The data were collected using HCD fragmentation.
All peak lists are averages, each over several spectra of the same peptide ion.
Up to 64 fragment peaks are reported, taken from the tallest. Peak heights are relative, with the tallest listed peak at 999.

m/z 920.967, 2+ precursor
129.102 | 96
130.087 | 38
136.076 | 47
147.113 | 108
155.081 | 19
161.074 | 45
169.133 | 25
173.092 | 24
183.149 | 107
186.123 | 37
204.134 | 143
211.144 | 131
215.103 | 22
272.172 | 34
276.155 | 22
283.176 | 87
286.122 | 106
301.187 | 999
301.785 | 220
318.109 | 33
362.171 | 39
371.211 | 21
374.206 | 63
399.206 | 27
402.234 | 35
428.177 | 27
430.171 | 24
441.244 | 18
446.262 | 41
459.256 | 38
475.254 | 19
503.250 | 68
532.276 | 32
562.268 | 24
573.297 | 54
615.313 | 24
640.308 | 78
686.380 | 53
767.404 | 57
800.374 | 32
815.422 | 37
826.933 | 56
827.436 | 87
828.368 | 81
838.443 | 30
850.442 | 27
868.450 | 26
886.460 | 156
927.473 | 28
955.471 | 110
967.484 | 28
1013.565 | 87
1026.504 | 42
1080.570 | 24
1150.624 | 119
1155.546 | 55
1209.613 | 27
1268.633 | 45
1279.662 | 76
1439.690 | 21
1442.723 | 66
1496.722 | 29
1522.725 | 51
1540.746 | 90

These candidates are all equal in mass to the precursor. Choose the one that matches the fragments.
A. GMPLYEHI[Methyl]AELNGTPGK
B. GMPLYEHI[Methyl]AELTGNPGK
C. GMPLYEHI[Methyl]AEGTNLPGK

A
The b and y ions that match come to 24 for A, 21 for B and 19 for C.

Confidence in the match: confident, 99%
Fragment assignments: y1 (147.11) | y2 (204.13) | y3 (301.19) | y4 (402.23) | y5 (459.26) | y6 (573.30) | y7 (686.38) | y8 (815.42) | y9 (886.46) | y10 (1013.57) | y11 (1150.62) | y12 (1279.66) | y13 (1442.72) | y15(2+) (826.93) | b3 (286.12) | b4 (399.21) | b5 (562.27) | b7 (828.37) | b8 (955.47) | b9 (1026.50) | b10 (1155.55) | b11 (1268.63) | b13 (1439.69) | b14 (1540.75) | y1-18 (129.10) | y1-17 (130.09) | y2-18 (186.12) | y3-18 (283.18) | y5-18 (441.24) | y9-18 (868.45) | b14-18 (1522.73) | a2 (161.07) | a4 (371.21) | a7 (800.37) | a8 (927.47) | internal PG (155.08) | internal PL-28 (183.15) | internal PL (211.14) | internal PLY (374.21) | internal YEH (430.17) | internal PLYE (503.25) | internal PLYEH (640.31) | internal PLYEHI[Methyl] (767.40) | imm. Y (136.08) | y15(2+)+i (827.44)